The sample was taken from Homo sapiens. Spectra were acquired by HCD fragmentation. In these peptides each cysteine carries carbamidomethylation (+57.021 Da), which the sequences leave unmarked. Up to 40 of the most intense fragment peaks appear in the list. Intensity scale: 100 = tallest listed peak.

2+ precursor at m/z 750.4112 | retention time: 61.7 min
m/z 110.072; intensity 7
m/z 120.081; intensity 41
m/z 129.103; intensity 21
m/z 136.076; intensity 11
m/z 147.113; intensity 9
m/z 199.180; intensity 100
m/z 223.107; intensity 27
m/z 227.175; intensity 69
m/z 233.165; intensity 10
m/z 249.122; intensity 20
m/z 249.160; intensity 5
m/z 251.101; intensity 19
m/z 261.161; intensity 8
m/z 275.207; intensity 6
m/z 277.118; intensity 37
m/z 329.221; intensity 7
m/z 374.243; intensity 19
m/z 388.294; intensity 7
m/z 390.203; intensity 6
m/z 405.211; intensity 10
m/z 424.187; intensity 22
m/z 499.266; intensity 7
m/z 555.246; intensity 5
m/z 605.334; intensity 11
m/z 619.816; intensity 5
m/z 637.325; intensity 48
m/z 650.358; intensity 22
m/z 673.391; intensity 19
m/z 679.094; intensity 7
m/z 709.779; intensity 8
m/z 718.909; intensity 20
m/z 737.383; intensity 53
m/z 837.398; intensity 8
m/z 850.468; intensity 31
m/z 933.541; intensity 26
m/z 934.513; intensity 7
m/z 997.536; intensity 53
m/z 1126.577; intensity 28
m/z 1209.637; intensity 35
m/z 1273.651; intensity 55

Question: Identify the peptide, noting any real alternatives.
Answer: LIFEFLSM[Oxidation]DLKK
Probability correct: 99%
Next best: -

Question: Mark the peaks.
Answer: 199.180 = a2; 227.175 = b2; 1273.651 = y10; 997.536 = y8; 737.383 = y6; 637.325 = y10^2; 120.081 = imm(F); 277.118 = internal-FE; 850.468 = b7; 1126.577 = y9; 933.541 = y8-CH4SO; 650.358 = b5; 424.187 = internal-FEF; 129.103 = y1-H2O; 249.122 = internal-FE-CO; 374.243 = b3; 233.165 = internal-IF-CO; 147.113 = y1; 261.161 = internal-IF; 388.294 = y3; 499.266 = y8^2; 390.203 = internal-IFE; 275.207 = y2

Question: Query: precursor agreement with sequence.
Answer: That is an error of -1.8 ppm, since the calculated m/z is 750.4125.